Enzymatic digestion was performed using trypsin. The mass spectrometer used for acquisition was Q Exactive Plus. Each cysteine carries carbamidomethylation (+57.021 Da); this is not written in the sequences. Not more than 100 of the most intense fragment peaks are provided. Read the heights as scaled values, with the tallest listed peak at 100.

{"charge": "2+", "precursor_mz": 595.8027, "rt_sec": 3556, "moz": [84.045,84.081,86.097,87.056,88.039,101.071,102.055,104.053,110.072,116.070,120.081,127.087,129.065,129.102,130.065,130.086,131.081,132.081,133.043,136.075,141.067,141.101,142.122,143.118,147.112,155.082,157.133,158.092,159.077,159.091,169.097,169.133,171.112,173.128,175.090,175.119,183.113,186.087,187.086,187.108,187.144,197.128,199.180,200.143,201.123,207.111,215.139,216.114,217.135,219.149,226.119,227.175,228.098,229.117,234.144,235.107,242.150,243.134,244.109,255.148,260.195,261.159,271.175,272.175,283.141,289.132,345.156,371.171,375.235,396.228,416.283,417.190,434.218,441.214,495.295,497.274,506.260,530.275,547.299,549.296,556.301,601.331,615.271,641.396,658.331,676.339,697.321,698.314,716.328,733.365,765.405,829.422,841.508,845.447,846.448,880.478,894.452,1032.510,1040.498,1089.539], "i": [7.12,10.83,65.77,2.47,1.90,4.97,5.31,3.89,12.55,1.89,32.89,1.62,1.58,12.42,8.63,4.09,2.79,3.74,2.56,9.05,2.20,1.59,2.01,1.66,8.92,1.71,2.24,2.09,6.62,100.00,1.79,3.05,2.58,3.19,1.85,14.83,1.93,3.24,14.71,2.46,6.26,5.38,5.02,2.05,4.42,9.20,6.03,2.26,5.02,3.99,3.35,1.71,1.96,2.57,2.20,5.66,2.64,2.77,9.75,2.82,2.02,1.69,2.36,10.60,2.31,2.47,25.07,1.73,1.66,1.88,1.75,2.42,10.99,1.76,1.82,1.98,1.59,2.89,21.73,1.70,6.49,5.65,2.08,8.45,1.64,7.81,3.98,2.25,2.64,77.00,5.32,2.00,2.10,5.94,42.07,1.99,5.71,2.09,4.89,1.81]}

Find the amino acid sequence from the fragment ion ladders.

The neutral mass is 1189.591 Da for the 2+ precursor at m/z 595.8027.

For the y series, read from the C-terminus and start from water plus a proton (19.018):
y1 175.119: +156.101 = R
y ion 434.218: +259.099 = a mass that would fit C(+57.02) + V, or M + Q
y ion 547.299: +113.081 = L/I
y ion 676.339: +129.040 = E
y ion 733.365: +57.026 = G
y ion 846.448: +113.083 = L/I
y ion 1089.539: +243.091 = a mass that would fit D + Q, or E + N, or G + W
MH+ minus the last y ion: 101.06 = T

b ions, from the N-terminus, starting at a proton (1.007):
b2 159.077: +158.070 = a mass that would fit A + S, or G + T
b3 345.156: +186.079 = W

Between the cleavages of b 159.077 and y 1089.539, by the precursor mass: 57.01 = G

The steps fix TGWLGEL[gap 259.099]R, where a mass stands for residues that they leave open. L is written for L/I.

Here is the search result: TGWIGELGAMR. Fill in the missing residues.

The gap of 259.099 is GAM, calculated 259.099.
Total: 1189.591 Da calculated, 1189.591 Da from the precursor.

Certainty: very high
Fragment annotation:
- 175.119: y1
- 434.218: y4
- 547.299: y5
- 676.339: y6
- 733.365: y7
- 846.448: y8
- 1089.539: y10
- 159.077: b2
- 345.156: b3
- 158.092: y1-NH3
- 289.132: y2-NH3
- 417.190: y4-NH3
- 530.275: y5-NH3
- 658.331: y6-H2O
- 716.328: y7-NH3
- 829.422: y8-NH3
- 141.067: b2-H2O
- 131.081: a2
- 101.071: internal GA-CO
- 129.065: internal GA
- 143.118: internal IG-CO
- 171.112: internal IG
- 215.139: internal EL-CO
- 216.114: internal GW-CO
- 242.150: internal LGA
- 243.134: internal EL
- 244.109: internal GW
- 84.045: imm E-H2O
- 86.097: imm L/I
- 102.055: imm E
- 104.053: imm M
- 159.091: imm W